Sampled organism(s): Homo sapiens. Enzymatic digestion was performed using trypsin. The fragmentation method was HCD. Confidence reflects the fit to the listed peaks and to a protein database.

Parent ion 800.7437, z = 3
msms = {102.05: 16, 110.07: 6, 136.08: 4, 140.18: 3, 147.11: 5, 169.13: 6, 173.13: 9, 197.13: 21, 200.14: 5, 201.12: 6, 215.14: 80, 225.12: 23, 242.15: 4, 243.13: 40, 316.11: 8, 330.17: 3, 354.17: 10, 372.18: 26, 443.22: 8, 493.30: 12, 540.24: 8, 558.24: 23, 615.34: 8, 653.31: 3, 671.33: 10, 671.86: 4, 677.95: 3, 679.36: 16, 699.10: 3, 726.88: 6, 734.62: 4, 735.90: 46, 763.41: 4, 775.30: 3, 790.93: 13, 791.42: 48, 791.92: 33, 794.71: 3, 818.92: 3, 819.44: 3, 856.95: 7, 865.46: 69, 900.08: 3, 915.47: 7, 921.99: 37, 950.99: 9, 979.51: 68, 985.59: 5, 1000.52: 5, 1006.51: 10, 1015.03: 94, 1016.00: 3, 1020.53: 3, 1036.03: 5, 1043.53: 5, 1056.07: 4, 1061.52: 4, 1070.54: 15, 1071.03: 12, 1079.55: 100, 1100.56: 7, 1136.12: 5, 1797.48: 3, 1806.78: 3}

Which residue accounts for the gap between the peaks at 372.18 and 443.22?
The interval measures 71.04 and matches alanine (A), residue mass 71.04.

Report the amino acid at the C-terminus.
K, lysine.

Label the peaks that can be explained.
147.11 [y1 +K], 985.59 [y9], 493.30 [y9^2+], 615.34 [y11^2+ +ED], 679.36 [y12^2+ +Q], 735.90 [y13^2+ +L], 865.46 [y15^2+ +MQ], 921.99 [y16^2+ +L], 979.51 [y17^2+ +D], 1015.03 [y18^2+ +A], 1079.55 [y19^2+ +E], 243.13 [b2 +(ac)-SL], 372.18 [b3 +E], 443.22 [b4 +A], 558.24 [b5 +D], 671.33 [b6 +L], 790.93 [y14-H2O^2+], 791.42 [y14-NH3^2+], 856.95 [y15-NH3^2+], 1006.51 [y18-NH3^2+], 1070.54 [y19-H2O^2+], 1071.03 [y19-NH3^2+], 225.12 [b2-H2O], 354.17 [b3-H2O], 540.24 [b5-H2O], 653.31 [b6-H2O], 102.05 [a1], 215.14 [a2], 242.15 [int(QL)], 316.11 [int(EAD)]

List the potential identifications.
(ac)-SLEADLMQLQEDLAAAERARK
P(correct): 99%
Not ruled out: -

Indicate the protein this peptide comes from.
Myosin-11 (MYH11, P35749), residues 1684 to 1704.

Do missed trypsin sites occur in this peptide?
It contains 2, located after R18 and R20.

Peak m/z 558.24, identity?
Ion b5 is the peak at m/z 558.24: the first 5 residues (SLEAD), charge 1+.